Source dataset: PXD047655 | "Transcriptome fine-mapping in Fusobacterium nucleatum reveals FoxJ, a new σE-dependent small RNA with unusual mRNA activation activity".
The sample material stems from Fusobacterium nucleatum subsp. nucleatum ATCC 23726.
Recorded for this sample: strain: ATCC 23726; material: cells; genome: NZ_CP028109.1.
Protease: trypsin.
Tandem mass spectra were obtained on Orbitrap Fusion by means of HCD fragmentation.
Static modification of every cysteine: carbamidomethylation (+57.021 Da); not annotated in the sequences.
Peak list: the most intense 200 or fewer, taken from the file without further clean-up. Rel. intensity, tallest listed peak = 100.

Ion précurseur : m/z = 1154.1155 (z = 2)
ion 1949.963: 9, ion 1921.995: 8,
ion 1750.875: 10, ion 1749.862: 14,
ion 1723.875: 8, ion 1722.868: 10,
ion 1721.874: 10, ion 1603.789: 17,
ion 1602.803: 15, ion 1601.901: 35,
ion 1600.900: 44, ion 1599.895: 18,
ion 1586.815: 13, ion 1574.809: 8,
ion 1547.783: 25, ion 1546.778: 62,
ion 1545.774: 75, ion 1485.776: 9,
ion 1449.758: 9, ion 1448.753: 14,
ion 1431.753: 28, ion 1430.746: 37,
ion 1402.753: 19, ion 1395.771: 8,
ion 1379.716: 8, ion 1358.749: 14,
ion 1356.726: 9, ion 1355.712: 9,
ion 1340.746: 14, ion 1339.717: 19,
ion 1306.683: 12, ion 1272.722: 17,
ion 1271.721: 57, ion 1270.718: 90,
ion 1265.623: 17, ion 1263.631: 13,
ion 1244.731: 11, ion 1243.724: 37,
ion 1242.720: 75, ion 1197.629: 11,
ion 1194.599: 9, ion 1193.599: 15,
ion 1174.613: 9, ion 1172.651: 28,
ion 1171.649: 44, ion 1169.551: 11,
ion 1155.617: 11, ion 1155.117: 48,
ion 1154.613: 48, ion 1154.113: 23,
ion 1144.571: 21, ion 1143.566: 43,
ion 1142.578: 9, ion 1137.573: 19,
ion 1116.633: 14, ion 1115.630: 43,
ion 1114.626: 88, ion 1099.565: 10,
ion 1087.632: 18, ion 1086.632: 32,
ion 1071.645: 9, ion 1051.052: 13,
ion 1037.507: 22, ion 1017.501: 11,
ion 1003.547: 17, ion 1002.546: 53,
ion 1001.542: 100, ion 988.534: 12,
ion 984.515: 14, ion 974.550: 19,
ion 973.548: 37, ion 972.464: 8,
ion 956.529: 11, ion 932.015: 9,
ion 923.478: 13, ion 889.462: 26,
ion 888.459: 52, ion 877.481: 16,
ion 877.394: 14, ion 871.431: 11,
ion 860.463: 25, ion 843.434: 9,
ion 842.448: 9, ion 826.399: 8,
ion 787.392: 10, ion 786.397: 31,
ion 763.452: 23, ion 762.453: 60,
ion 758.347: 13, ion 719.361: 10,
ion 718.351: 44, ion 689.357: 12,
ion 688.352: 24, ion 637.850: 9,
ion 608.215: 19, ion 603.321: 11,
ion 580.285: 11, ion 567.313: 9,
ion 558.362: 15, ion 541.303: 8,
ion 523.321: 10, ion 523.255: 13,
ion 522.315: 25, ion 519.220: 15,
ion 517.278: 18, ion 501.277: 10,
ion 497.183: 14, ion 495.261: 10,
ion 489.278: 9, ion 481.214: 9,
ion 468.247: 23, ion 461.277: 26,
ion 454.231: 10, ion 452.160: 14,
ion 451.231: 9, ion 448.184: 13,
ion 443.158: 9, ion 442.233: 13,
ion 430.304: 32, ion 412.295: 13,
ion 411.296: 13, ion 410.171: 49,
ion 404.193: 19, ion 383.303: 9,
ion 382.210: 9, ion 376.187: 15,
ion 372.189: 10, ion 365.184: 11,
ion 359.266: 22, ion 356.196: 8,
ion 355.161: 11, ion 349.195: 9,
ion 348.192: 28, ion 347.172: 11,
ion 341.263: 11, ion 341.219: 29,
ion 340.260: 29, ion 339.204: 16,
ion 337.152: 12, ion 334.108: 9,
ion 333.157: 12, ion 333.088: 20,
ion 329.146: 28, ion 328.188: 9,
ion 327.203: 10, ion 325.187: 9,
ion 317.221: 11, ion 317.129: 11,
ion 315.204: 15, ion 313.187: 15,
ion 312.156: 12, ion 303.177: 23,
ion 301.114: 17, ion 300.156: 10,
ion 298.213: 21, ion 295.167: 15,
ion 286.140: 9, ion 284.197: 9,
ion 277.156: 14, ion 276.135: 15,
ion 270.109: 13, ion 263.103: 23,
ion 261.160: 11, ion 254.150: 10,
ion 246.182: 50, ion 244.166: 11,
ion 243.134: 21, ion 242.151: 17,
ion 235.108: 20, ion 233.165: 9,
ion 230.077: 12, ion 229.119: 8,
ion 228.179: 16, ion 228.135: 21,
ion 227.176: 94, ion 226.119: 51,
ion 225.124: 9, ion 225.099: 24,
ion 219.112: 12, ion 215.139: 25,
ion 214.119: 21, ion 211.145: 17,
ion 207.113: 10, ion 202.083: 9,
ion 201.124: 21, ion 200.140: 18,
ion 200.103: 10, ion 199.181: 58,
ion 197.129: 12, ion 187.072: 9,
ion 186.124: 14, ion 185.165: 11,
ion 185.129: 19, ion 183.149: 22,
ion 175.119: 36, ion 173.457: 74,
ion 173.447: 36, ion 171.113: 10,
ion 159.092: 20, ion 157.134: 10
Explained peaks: 246.182 is y2, 359.266 is y3, 430.304 is y4, 558.362 is y5, 762.453 is y7, 877.481 is y8, 1037.507 is y9, 1193.599 is y11, 1306.683 is y12, 219.112 is b2, 603.321 is b5, 718.351 is b6, 888.459 is b8, 1001.542 is b9, 1114.626 is b10, 1171.649 is b11, 1270.718 is b12, 1430.746 is b13, 1545.774 is b14, 1602.803 is b15, 1749.862 is b16, 412.295 is y4-18, 1402.753 is y13-17, 758.347 is b7-17, 871.431 is b8-17, 984.515 is b9-17, 860.463 is a8, 973.548 is a9, 1086.632 is a10, 1242.720 is a12, 1574.809 is a15, 1721.874 is a16, 1154.113 is precursor^2, 284.197 is GLI internal, 286.140 is DGL internal, 313.187 is QAL internal, 317.129 is GVC internal, 333.088 is CN(+0.98)G internal, 333.157 is GFQ internal, 340.260 is LIL internal, 347.172 is FQA internal, 376.187 is FLD internal, 404.193 is GFQA internal, 448.184 is N(+0.98)GFQ internal, 341.263 is LIL internal M+1, 719.361 is b6 M+1, 763.452 is y7 M+1, 889.462 is b8 M+1, 974.550 is a9 M+1, 1002.546 is b9 M+1, 1003.547 is b9 M+2, 1087.632 is a10 M+1, 1115.630 is b10 M+1, 1116.633 is b10 M+2, 1154.613 is precursor^2 M+1, 1155.117 is precursor^2 M+2, 1155.617 is precursor^2 M+3, 1172.651 is b11 M+1, 1194.599 is y11 M+1, 1243.724 is a12 M+1, 1244.731 is a12 M+2, 1271.721 is b12 M+1, 1272.722 is b12 M+2, 1431.753 is b13 M+1, 1546.778 is b14 M+1, 1547.783 is b14 M+2, 1722.868 is a16 M+1, 1723.875 is a16 M+2, 1750.875 is b16 M+1
Peptide call: AFLDRDGLILGVCN(+0.98)GFQALVK
How sure: 0.99
Other possibilities: none
Modified residues: deamidation on N14
Precursor error: +3.1 ppm
Intensity explained: 47%
Source protein: Phosphoribosylformylglycinamidine synthase (purL, D5RA32)
Location: 1078-1098
Organism: Fusobacterium nucleatum